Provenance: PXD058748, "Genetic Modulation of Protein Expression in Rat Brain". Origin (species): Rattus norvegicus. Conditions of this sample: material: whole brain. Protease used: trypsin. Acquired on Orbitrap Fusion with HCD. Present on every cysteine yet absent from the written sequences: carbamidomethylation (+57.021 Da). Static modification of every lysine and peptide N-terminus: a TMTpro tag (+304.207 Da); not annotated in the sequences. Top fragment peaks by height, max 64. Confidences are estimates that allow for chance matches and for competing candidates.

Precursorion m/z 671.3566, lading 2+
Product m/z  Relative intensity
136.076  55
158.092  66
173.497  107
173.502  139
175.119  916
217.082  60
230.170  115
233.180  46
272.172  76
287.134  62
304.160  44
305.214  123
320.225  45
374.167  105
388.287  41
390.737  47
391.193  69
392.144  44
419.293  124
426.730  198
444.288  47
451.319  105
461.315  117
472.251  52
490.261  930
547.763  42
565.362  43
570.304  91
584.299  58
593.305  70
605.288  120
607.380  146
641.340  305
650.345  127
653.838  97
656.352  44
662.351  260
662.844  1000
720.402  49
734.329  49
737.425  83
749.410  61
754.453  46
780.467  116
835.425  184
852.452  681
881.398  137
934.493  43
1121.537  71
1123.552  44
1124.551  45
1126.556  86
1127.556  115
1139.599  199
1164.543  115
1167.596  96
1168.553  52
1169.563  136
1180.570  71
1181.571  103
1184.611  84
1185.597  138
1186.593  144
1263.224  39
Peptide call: RFEDVSER
Certainty: 0.99
Mods: only the fixed ones
Monoisotopic mass: 1340.7009 Da
Error: -1.7 ppm
Explained intensity: 63%
Backbone bonds with an ion: 7 of 7
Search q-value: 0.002
Source protein: Glutathione synthetase (Gss, P46413)
Organism: Rattus norvegicus
Order not fixed by the main ion series: none
Ions assigned:
| m/z | ion |
|---|---|
| 175.12 | y1 |
| 304.16 | y2 |
| 391.19 | y3 |
| 490.26 | y4 |
| 605.29 | y5 |
| 734.33 | y6 |
| 881.40 | y7 |
| 461.32 | b1 |
| 737.43 | b3 |
| 852.45 | b4 |
| 426.73 | b4^2+ |
| 1167.60 | b7 |
| 584.30 | b7^2+ |
| 158.09 | y1-NH3 |
| 287.13 | y2-NH3 |
| 374.17 | y3-NH3 |
| 472.25 | y4-H2O |
| 720.40 | b3-NH3 |
| 835.43 | b4-NH3 |
| 934.49 | b5-NH3 |
| 1139.60 | a7 |
| 662.35 | precursor-H2O^2+ |
| 662.84 | precursor-NH3^2+ |
| 217.08 | internal SE |
| 392.14 | internal FED |
| 305.21 | whole tag |